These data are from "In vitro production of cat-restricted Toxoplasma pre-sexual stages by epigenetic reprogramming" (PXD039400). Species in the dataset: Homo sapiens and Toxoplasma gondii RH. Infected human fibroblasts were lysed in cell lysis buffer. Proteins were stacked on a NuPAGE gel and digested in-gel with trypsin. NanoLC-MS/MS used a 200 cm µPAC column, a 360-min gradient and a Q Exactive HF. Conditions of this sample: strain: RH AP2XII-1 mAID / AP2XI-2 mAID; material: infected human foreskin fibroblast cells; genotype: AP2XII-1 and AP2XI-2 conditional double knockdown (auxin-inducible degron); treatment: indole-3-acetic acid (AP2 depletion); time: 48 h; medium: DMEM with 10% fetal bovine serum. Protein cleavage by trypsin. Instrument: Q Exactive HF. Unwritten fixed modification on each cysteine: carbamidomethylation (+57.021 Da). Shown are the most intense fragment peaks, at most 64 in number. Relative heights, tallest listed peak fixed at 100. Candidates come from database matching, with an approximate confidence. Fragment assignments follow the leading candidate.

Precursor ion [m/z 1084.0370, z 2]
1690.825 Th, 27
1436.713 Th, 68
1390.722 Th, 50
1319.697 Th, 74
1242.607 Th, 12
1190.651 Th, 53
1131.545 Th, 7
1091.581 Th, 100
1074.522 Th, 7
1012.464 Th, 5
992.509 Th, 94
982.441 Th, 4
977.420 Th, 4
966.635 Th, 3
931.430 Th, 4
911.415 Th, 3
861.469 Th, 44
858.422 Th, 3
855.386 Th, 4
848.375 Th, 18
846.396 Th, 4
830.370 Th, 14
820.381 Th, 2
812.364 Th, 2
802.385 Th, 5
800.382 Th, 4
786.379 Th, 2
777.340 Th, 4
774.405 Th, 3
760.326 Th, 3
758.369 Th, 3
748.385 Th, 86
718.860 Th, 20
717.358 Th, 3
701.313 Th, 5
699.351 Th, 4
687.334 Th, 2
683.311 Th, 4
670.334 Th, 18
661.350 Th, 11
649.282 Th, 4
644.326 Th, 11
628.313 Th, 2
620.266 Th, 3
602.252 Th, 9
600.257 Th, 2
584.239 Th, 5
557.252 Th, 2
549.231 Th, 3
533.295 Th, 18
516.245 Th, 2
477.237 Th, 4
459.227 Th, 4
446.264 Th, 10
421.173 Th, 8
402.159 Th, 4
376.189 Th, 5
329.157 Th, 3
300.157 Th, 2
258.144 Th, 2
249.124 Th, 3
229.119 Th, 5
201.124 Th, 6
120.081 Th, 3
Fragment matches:
  446.264 y4
  533.295 y5 +S
  661.350 y6 +Q
  748.385 y7 +S
  861.469 y8 +I
  992.509 y9 +M
  1091.581 y10 +V
  1190.651 y11 +V
  1319.697 y12 +E
  1390.722 y13 +A
  1690.825 y16 +GDQ
  229.119 b2 +DI
  376.189 b3 +F
  477.237 b4 +T
  649.282 b6 +GD
  777.340 b7 +Q
  848.375 b8 +A
  977.420 b9 +E
  258.144 y2-H2O
  644.326 y6-NH3
  459.227 b4-H2O
  516.245 b5-H2O
  760.326 b7-NH3
  830.370 b8-H2O
  201.124 a2
  820.381 a8
  249.124 int FT
  300.157 int AEV
  402.159 int TGDQ
  421.173 int FTGD
  120.081 F immonium
First choice: DIFTGDQAEVVMISQSGIEK (confidence 99%)
Elemental formula: C93H151N23O34S
Calculated monoisotopic mass: 2166.0515 Da
Explained intensity: 75%
Bond coverage: 14 of 19
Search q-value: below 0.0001
Precursor neutral mass: 2166.059 Da
Residues whose order the peaks leave open: D1-I2, G5-D6, G17-K20